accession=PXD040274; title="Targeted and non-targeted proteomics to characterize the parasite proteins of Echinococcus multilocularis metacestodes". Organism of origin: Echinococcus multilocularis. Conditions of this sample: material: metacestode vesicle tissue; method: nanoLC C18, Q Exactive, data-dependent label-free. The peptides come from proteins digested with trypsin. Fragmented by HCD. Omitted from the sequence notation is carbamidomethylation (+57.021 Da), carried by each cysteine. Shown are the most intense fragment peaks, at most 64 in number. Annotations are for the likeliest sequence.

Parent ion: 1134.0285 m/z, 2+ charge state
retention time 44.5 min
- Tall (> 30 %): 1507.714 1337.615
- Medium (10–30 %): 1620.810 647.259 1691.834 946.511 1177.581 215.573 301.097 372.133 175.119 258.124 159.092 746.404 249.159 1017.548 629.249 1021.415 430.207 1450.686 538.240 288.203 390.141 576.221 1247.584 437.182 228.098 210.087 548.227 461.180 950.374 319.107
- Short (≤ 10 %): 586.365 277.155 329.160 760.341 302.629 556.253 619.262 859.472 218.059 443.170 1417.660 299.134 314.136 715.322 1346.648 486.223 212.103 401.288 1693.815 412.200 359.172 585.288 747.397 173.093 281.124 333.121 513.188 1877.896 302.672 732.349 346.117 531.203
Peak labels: 175.119 is y1, 288.203 is y2, 401.288 is y3, 586.365 is y5, 746.404 is y6, 859.472 is y7, 946.511 is y8, 1017.548 is y9, 1177.581 is y10, 1337.615 is y11, 1450.686 is y12, 1507.714 is y13, 1620.810 is y14, 1691.834 is y15, 1877.896 is y16, 218.059 is b2, 319.107 is b3, 390.141 is b4, 576.221 is b5, 647.259 is b6, 760.341 is b7, 301.097 is b3-H2O, 372.133 is b4-H2O, 629.249 is b6-H2O, 548.227 is a5, 619.262 is a6, 732.349 is a7, 173.093 is internal TA, 258.124 is internal AW, 329.160 is internal AWA, 333.121 is internal CTA, 346.117 is internal CNA, 359.172 is internal TAW, 430.207 is internal TAWA, 159.092 is immonium W
Candidate: GCTAWAIGLCCASLCNAILR, probability 99%
PTMs: only the fixed ones
Elemental formula: C94H155N29O28S4
Monoisotopic mass: 2266.0479 Da
Precursor error: -2.4 ppm
Backbone bonds with an ion: 17 of 19
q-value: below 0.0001
Species: Echinococcus multilocularis
Precursor neutral mass: 2266.042 Da
Order not fixed by the main ion series: G1-C2, N16-A17